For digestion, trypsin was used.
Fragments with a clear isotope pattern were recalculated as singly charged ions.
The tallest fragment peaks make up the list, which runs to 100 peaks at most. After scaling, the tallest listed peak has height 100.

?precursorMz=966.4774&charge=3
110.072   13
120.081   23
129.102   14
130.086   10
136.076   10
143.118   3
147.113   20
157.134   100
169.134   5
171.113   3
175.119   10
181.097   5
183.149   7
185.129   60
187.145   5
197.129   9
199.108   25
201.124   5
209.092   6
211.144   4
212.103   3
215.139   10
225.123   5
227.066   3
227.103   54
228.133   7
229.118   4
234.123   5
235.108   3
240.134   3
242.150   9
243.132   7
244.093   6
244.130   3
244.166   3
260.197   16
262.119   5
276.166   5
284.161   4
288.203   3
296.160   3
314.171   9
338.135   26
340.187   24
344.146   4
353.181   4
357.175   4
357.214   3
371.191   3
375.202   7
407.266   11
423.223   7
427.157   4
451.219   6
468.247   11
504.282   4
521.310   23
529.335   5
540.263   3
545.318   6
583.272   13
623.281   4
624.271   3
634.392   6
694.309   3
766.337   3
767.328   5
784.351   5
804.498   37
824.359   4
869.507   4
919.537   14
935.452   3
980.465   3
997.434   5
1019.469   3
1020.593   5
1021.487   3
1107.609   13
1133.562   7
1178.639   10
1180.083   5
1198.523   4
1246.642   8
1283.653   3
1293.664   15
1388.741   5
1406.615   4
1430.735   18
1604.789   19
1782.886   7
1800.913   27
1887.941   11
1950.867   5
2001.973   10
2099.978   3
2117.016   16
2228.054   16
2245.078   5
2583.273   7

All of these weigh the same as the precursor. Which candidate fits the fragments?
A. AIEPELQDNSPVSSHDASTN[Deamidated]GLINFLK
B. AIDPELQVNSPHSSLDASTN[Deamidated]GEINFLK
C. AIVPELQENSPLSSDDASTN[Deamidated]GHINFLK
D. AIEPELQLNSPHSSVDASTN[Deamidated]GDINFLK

AIEPELQDNSPVSSHDASTN[Deamidated]GLINFLK, choice A. Matches among the b and y ions: 20 for A, 7 for B, 6 for C and 10 for D.

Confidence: 99%
Marked peaks: 157.13 is a2; 185.13 is b2; 227.10 is internal EP; 804.50 is y7; 1800.91 is y17; 199.11 is internal EP-CO; 340.19 is internal IEP; 521.31 is y4; 120.08 is F immonium; 147.11 is y1; 1604.79 is y15; 1430.74 is y13; 260.20 is y2; 2117.02 is y20; 2228.05 is y21-NH3; 1293.66 is y12; 129.10 is y1-H2O; 919.54 is y8; 1107.61 is y10; 110.07 is H immonium; 583.27 is internal PELQD; 407.27 is y3; 468.25 is internal PELQ; 1887.94 is y18; 2001.97 is y19; 215.14 is internal IE-CO; 130.09 is y1-NH3; 1178.64 is y11; 314.17 is b3; 197.13 is internal PV; 242.15 is internal LQ; 1782.89 is y17-H2O; 375.20 is internal INF; 228.13 is internal IN; 243.13 is internal IE; 244.09 is internal QD; 209.09 is internal EP-H2O; 634.39 is y5; 225.12 is internal IE-H2O; 169.13 is internal PV-CO; 2245.08 is y21; 262.12 is internal NF; 234.12 is internal NF-CO; 427.16 is internal SSHD; 357.18 is internal LQD; 353.18 is internal ELQ-H2O; 623.28 is internal PVSSHD; 504.28 is y4-NH3; 284.16 is internal SPV; 540.26 is b5; 296.16 is b3-H2O; 171.11 is internal GL; 143.12 is internal GL-CO; 2099.98 is y20-NH3; 371.19 is internal ELQ